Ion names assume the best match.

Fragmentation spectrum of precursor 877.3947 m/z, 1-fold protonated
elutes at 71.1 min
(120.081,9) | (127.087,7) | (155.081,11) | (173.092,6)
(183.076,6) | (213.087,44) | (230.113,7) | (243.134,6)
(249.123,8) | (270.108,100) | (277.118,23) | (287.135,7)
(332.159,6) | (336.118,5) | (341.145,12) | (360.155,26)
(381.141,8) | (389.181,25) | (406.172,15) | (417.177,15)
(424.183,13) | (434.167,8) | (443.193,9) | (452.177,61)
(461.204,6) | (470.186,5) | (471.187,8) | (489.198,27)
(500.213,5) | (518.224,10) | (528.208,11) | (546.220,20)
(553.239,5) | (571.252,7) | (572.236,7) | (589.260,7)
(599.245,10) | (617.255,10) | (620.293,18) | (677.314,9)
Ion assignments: 120.081 Imm-F, 173.092 a2, 230.113 a3, 243.134 y2-H2O, 270.108 int(GPD), 341.145 int(AGPD), 360.155 int(PDF), 417.177 int(GPDF), 452.177 b5-H2O, 470.186 b5, 489.198 int(PDFE), 589.260 a6, 599.245 b6-H2O, 617.255 b6, 620.293 y5, 677.314 y6
Likeliest peptide: EAGPDFEL
Confidence: 99%
Alternative assignments: nothing close
Elemental formula: C39H56N8O15; Calculated mass: 876.3865 Da; Mass error: +1.0 ppm; Explained intensity: 55%; Bonds covered: 4 of 7; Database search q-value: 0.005; Protein match: Rhotekin (RTKN, Q9BST9); Protein positions: 184-191; Taxon: Homo sapiens

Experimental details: The sample derives from Homo sapiens. The experiment did not involve protease digestion of the sample. Instrument: Orbitrap Fusion Lumos, HCD.